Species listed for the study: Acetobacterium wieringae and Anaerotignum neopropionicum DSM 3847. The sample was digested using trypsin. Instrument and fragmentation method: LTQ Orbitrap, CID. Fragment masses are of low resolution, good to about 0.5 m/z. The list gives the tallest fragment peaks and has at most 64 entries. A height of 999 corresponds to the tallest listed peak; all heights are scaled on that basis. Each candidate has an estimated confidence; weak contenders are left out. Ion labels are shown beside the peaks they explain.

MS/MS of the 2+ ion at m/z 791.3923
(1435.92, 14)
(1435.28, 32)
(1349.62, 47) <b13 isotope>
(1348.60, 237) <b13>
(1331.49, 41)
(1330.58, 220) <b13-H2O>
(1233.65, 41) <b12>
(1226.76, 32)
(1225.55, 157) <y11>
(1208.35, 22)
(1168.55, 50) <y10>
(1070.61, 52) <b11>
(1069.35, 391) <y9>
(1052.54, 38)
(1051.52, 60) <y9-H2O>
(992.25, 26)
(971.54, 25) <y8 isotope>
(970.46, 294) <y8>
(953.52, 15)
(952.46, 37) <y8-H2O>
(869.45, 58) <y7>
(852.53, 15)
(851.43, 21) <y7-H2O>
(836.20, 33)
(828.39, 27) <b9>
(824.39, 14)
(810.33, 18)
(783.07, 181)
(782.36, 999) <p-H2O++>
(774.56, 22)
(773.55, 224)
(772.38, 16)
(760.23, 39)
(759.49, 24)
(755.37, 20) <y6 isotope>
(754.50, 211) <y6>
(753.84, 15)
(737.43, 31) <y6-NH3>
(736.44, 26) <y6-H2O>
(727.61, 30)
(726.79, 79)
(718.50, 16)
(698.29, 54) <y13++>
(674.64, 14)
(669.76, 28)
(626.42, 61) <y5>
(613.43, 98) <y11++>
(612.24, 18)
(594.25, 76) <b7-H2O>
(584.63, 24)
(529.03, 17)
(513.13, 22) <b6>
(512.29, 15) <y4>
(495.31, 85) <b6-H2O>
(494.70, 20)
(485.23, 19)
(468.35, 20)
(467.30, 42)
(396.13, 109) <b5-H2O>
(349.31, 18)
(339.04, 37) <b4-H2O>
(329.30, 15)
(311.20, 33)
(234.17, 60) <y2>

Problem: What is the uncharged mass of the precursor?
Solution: Taking the proton mass 1.00728 off the m/z and then multiplying by 2 gives 1580.770 Da.

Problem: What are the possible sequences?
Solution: EGGIGVVTDKNYDSK
Match probability: 99%

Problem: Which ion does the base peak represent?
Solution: The peak at m/z 782.36 belongs to p-H2O++, i.e. the whole peptide after loss of water.

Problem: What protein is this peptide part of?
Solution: Membrane lipoprotein TpN38(B) (CLNEO_12610, A0A136WFR7, Anaerotignum neopropionicum), residues 319 to 333.